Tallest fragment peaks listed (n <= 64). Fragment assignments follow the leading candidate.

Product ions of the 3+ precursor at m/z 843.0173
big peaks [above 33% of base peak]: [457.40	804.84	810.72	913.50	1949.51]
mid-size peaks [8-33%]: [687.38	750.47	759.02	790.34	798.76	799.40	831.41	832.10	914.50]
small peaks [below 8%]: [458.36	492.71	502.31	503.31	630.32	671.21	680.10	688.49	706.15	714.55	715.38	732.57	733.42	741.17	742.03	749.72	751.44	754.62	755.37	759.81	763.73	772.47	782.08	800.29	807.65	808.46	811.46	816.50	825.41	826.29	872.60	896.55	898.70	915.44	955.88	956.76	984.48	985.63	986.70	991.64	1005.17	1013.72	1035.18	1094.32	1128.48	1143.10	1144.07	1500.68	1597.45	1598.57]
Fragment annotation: y4 at 502.31; y5 +Q at 630.32; y6 +G at 687.38; y7 +E at 816.50; y8 +P at 913.50; y8^2 at 457.40; y9 +A at 984.48; y9^2 at 492.71; y16^2 at 898.70; y18^2 +GE at 991.64; y19^2 +S at 1035.18; y21^2 +SE at 1143.10; b14^2 at 772.47; b19^2 at 1013.72; y15-H2O^2 at 825.41; y21-H3PO4^2 at 1094.32; b7-NH3 at 715.38; b13-H3PO4^2 at 680.10; b15-H3PO4^2 at 759.02; b15-H2O^2 at 798.76; y7-NH3 or b15-NH3^2 at 799.40; p-H3PO4^3 at 810.72; y6 isotope at 688.49; y8 isotope at 914.50; y9 isotope at 985.63
Assignment: QNSESGEKNEGS[Phospho]ESAPEGQAQQR (confidence 75%); else QNSESGEKNEGSES[Phospho]APEGQAQQR (confidence 10%); else QNSES[Phospho]GEKNEGSESAPEGQAQQR (confidence 10%)
These differ only in where the modification sits.
Species: Homo sapiens

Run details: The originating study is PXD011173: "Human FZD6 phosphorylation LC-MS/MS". The sample was obtained from Homo sapiens. Conditions of this sample: strain: HEK293; material: cells; genotype: overexpression of FZD6-GFP; treatment: control conditioned medium (no WNT); time: 30 min; medium: DMEM with L cell conditioned medium 1:4; extract: anti-GFP pull-down, TiO2 phosphopeptide enrichment. Proteins were proteolysed with trypsin. Data were collected with CID fragmentation on LTQ Orbitrap Velos. Fragment tolerance: 0.5 m/z.